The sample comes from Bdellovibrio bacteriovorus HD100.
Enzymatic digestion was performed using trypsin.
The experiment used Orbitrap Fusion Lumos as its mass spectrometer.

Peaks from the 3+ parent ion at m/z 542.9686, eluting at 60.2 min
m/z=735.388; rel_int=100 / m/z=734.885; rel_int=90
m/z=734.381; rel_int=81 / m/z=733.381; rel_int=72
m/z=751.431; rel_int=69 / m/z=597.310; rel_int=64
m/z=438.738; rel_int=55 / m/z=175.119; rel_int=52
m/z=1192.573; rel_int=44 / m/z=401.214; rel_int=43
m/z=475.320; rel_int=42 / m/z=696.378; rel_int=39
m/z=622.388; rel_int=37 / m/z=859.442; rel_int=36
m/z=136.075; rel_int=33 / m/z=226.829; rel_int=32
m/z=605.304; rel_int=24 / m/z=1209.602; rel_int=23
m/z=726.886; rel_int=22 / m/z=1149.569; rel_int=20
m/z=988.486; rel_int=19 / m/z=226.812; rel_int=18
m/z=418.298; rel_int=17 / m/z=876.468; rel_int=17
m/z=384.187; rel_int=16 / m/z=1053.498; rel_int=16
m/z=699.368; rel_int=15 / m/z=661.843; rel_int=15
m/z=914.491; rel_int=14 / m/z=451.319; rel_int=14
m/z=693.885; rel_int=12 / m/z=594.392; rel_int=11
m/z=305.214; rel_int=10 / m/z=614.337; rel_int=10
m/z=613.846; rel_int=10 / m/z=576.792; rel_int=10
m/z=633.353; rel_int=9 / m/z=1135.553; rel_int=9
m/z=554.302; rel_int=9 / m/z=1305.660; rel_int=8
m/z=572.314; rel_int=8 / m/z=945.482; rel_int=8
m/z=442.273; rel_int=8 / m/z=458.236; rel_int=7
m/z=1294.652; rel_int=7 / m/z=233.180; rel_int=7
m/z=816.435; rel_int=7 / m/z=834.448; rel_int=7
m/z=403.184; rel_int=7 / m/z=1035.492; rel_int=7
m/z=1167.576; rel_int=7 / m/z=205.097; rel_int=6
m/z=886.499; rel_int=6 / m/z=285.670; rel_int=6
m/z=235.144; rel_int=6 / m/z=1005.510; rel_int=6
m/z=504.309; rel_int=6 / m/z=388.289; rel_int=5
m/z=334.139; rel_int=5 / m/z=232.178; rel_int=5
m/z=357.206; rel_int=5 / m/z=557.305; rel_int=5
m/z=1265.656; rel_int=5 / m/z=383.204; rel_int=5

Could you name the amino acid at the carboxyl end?
Residue: arginine (R).

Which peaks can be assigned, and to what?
{"y(1)": 175.119, "y(3)": 401.214, "y(5)": 614.337, "y(6)^2+": 357.206, "y(7)": 876.468, "y(7)^2+": 438.738, "y(8)": 1005.510, "y(9)^2+": 576.792, "y(10)": 1209.602, "y(10)^2+": 605.304, "b(1)": 418.298, "b(2)": 475.320, "b(3)": 622.388, "b(4)": 751.431, "b(5)": 914.491, "b(8)^2+": 613.846, "b(10)^2+": 726.886, "y(3)-H2O": 383.204, "y(3)-NH3": 384.187, "y(5)-NH3": 597.310, "y(6)-NH3": 696.378, "y(7)-NH3": 859.442, "y(8)-NH3": 988.486, "y(9)-NH3": 1135.553, "y(10)-NH3": 1192.573, "a(3)": 594.392, "a(5)": 886.499, "int(GF)": 205.097, "int(GFE)": 334.139, "imm Y": 136.075, "cleaved tag": 305.214}

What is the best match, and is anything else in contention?
[TMTpro]-LGFEYVGRPER 0.99

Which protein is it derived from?
oxoglutarate dehydrogenase (succinyl-transferring) (sucA, Q6MJP2), residues 866 to 876.

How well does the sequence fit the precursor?
From the calculated m/z, 542.9690, an error of -0.7 ppm follows.

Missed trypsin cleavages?
Zero.